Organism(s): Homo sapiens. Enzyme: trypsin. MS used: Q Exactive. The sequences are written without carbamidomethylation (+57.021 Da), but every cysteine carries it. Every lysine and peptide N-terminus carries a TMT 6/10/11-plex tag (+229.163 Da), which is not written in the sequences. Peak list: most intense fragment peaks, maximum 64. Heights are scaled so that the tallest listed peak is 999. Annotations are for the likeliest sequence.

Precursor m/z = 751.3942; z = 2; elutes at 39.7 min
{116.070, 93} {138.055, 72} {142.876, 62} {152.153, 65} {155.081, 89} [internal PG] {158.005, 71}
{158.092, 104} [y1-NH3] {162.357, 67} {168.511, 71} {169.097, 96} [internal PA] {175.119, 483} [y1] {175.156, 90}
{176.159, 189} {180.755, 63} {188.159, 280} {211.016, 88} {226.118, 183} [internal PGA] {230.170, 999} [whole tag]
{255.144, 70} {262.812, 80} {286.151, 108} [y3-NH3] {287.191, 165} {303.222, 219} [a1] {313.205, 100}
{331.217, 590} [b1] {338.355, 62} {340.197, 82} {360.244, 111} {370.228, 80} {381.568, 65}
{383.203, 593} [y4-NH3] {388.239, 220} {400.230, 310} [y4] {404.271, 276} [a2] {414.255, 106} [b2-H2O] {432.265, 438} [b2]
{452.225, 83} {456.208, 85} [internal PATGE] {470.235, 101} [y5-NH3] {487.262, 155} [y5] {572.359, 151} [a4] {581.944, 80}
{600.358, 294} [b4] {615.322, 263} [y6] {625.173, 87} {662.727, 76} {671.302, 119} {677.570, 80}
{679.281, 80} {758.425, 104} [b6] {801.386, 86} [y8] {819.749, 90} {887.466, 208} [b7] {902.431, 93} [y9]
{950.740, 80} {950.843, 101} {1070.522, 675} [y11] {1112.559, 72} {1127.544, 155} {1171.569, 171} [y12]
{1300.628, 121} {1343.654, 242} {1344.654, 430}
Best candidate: TTPATGEQSPGAR
Certainty: 0.99
Competing matches: none close
Modifications: only the fixed ones
Molecular formula: C59[13C]4H105N18[15N]O23
Mass error: +0.2 ppm
Intensity explained: 63%
Cleavages seen: 9 of 12
Taxon: Homo sapiens
Measured neutral mass: 1500.774 Da